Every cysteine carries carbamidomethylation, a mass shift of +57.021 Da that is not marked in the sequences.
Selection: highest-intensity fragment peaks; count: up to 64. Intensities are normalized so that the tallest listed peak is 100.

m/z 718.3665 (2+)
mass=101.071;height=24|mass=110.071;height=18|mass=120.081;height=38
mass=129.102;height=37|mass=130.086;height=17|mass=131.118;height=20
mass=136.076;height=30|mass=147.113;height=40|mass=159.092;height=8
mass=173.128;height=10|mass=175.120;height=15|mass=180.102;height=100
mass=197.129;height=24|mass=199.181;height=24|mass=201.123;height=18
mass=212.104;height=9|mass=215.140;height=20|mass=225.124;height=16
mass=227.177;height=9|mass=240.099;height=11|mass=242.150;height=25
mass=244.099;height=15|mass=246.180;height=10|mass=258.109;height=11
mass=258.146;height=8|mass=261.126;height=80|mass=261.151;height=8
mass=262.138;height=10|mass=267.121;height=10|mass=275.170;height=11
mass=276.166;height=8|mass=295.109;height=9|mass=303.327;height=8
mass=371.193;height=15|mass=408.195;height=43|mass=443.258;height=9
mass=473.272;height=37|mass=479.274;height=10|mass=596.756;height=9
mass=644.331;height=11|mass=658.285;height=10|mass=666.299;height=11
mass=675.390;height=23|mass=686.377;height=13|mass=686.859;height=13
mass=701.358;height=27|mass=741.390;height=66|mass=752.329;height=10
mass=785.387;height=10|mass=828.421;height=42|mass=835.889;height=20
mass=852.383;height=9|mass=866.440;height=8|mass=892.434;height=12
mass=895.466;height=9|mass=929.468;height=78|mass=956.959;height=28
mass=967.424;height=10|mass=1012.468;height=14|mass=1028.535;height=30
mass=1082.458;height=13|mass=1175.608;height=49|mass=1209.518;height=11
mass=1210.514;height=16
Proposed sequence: LM[+15.9949]FVTSPGNPTGAK, very high
PTMs: oxidation on M2
Formula: C63H102N16O20S
Theoretical neutral mass: 1434.7177 Da
Precursor mass error: +0.5 ppm
Explained intensity: 47%
Bonds covered: 9 of 13
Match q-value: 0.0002
Residues whose order the peaks leave open: L1-M2, G8-N9, P10-T11, G12-A13
Peak annotations:
- b2, 261.126
- y10, 929.468
- y8, 741.390
- y12, 1175.608
- b3, 408.195
- y9, 828.421
- y1, 147.113
- imm(F), 120.081
- y5, 473.272
- y1-H2O, 129.102
- y11, 1028.535
- b2-CH4SO, 197.129
- y2-NH3, 201.123
- y1-NH3, 130.086
- y7, 644.331
- y3, 275.170
- internal NP, 212.104
- internal M[+15.9949]F, 295.109
- y3-NH3, 258.146

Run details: Digestion: trypsin. Frag. method: HCD.